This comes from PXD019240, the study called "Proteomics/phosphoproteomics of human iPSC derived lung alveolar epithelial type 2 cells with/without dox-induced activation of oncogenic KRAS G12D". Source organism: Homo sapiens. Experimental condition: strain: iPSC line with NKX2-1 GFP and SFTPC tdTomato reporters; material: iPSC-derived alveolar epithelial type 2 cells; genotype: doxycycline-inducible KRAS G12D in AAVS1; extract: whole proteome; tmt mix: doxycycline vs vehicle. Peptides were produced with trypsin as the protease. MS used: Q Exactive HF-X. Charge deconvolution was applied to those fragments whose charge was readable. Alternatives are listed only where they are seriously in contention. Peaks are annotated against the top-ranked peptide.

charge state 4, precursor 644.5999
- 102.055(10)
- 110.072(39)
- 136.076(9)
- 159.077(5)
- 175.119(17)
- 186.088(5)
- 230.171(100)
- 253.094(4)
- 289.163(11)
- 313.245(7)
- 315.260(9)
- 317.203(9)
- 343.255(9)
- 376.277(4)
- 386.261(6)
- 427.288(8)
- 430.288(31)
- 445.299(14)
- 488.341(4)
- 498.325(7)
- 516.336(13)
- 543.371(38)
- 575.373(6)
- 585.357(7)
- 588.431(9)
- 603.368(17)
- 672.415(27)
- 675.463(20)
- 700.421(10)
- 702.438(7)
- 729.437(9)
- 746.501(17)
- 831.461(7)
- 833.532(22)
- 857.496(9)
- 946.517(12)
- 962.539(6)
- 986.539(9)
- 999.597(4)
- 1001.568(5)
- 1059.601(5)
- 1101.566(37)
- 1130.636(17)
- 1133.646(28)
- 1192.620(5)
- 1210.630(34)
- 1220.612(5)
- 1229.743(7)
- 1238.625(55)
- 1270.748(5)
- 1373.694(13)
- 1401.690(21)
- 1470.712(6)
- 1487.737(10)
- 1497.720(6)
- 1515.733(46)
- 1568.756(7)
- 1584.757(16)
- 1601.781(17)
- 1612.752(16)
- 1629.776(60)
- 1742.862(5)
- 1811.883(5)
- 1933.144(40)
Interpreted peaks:
102.055: immonium E
110.072: immonium H
136.076: immonium Y
159.077: int(SA)
186.088: int(GQ)
230.171: intact tag
253.094: int(DH)
317.203: b(1)
427.288: int(SK(tmt)-H2O)
430.288: b(2)
445.299: int(SK(tmt))
498.325: int(ASK(tmt)-H2O)
516.336: int(ASK(tmt))
543.371: b(3)
588.431: y(3)
603.368: int(SASK(tmt))
672.415: b(4)
675.463: y(4)
729.437: b(5)
746.501: y(5)
833.532: y(6)
857.496: b(6)
986.539: b(7)
1101.566: b(8)
1210.630: a(9)
1220.612: b(9)-H2O
1238.625: b(9)
1373.694: a(10)
1401.690: b(10)
1487.737: a(11)
1497.720: b(11)-H2O
1515.733: b(11)
1601.781: a(12)
1612.752: b(12)-NH3
1629.776: b(12)
1742.862: b(13)
1811.883: b(14)-H2O
Hits:
#1 (tmt)-SLLEGQEDHYNNLSASK(tmt)VL, 99%
Modified residues: a TMT 6/10/11-plex tag on the N-terminus and a TMT 6/10/11-plex tag on K17; Molecular formula: C107[13C]8H185N27[15N]2O37; Calculated monoisotopic mass: 2574.3695 Da; Mass error: +0.4 ppm; Matched intensity: 74%; From protein: Keratin, type I cytoskeletal 19 (KRT19, P08727); Neutral mass: 2574.370 Da; Order not shown by the fragments: K17-L19